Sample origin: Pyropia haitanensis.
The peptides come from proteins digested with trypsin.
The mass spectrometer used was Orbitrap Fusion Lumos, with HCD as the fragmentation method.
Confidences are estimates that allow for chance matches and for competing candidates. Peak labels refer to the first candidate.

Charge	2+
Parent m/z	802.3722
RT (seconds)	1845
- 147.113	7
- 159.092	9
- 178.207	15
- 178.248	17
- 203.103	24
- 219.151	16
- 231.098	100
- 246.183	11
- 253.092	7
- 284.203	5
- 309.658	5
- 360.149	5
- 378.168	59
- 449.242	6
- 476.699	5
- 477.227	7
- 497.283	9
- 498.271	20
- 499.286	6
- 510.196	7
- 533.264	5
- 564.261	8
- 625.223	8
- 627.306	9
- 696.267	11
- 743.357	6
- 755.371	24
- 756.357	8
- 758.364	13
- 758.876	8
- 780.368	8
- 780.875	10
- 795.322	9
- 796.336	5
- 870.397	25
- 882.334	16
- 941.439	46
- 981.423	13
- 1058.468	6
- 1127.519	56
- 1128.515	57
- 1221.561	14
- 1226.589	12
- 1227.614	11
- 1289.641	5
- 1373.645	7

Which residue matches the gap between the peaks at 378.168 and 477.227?
The observed gap, 99.059, agrees with the residue mass of valine (V), 99.068.

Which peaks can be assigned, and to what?
147.113 (y1+) | 246.183 (y2+) | 498.271 (y4+) | 627.306 (y5+) | 755.371 (y7+) | 870.397 (y8+) | 941.439 (y9+) | 1127.519 (y10+) | 564.261 (y10++) | 1226.589 (y11+) | 1373.645 (y12+) | 231.098 (b2+) | 378.168 (b3+) | 477.227 (b4+) | 360.149 (b3-H2O+) | 203.103 (a2+) | 449.242 (a4+) | 253.092 (HD internal) | 159.092 (immonium W) | 1128.515 (y10+ isotope)

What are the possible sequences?
TEFVWADGAEHDVK - almost certain, 99%